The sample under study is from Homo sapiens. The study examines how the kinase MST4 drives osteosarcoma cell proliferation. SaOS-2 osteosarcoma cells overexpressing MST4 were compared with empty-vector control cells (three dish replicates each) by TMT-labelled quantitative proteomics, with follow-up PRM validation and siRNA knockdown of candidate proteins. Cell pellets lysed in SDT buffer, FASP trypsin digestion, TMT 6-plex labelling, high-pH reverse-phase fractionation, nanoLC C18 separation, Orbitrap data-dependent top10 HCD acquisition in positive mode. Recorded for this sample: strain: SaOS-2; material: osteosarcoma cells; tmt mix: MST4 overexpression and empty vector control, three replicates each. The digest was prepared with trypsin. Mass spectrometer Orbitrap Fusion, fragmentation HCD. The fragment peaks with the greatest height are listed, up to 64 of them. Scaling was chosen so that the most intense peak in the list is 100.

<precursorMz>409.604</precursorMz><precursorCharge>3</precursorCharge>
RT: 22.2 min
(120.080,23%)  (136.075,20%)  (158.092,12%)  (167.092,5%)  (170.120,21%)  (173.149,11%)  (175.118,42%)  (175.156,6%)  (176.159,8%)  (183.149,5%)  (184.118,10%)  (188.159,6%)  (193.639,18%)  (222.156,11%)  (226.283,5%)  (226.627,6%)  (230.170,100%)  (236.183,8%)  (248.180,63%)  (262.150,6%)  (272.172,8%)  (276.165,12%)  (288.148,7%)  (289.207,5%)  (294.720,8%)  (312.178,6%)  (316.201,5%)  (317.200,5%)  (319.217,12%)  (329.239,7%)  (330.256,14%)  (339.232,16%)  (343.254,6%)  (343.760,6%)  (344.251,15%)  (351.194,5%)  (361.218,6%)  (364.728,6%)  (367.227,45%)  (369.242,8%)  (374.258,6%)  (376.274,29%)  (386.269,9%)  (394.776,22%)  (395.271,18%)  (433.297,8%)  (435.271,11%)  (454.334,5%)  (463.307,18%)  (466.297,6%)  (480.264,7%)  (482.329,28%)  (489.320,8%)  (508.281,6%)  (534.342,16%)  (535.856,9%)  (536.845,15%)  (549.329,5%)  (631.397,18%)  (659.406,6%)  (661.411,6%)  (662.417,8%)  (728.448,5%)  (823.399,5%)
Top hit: [+229.1629]-RIPPASK[+229.1629] (confidence 0.99)
Modifications: a TMT 6/10/11-plex tag on the N-terminus and a TMT 6/10/11-plex tag on K7; Chemical formula: C50[13C]8H101N13[15N]2O13; Explained intensity: 29%; Neutral mass: 1225.790 Da; Residues whose order the peaks leave open: none
Assignments: [(376.27, "y1"), (463.31, "y2"), (534.34, "y3"), (631.40, "y4"), (316.20, "y4++"), (728.45, "y5"), (364.73, "y5++"), (386.27, "b1"), (193.64, "b1++"), (482.33, "b2-NH3"), (230.17, "cleaved tag")]